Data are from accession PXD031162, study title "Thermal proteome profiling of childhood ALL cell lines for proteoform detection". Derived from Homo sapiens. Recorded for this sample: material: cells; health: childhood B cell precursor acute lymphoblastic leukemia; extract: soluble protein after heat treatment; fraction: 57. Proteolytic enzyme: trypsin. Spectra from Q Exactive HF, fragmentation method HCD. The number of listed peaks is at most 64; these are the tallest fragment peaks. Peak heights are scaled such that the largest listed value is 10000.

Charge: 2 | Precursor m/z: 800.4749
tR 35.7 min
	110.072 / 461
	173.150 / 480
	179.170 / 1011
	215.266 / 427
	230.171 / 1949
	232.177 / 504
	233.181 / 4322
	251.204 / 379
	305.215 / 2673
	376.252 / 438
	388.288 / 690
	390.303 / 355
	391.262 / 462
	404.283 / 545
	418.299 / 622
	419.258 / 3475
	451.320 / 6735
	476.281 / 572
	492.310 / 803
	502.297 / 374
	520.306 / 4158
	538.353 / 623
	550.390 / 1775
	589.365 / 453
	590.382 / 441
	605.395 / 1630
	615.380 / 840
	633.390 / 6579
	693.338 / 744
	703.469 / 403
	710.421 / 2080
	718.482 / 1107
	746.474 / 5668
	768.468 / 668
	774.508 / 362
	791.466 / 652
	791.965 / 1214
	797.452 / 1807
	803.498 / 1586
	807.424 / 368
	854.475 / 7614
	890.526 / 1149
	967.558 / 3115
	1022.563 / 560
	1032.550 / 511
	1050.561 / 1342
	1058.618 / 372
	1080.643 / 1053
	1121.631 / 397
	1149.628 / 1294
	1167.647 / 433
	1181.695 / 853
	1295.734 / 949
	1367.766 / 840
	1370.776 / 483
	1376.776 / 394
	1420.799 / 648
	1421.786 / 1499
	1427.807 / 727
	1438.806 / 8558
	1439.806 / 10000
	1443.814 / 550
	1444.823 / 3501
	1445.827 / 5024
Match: (+304.21)-NTLIGSC(+57.02)VK(+304.21) [0.99]
Precursor error: +2.6 ppm
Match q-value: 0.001
Species: Homo sapiens
Precursor neutral mass: 1598.935 Da
Interpreted peaks:
* 305.22 = tag ion
* 391.26 = a1
* 419.26 = b1
* 451.32 = y1
* 492.31 = a2
* 502.30 = b2-18
* 520.31 = b2
* 550.39 = y2
* 605.40 = a3
* 615.38 = b3-18
* 633.39 = b3
* 710.42 = y3
* 718.48 = a4
* 746.47 = b4
* 791.47 = precursor-18^2
* 791.97 = precursor-17^2
* 797.45 = y4
* 803.50 = b5
* 854.48 = y5
* 890.53 = b6
* 967.56 = y6
* 1022.56 = a7
* 1032.55 = b7-18
* 1050.56 = b7
* 1080.64 = y7
* 1121.63 = a8
* 1149.63 = b8
* 1181.70 = y8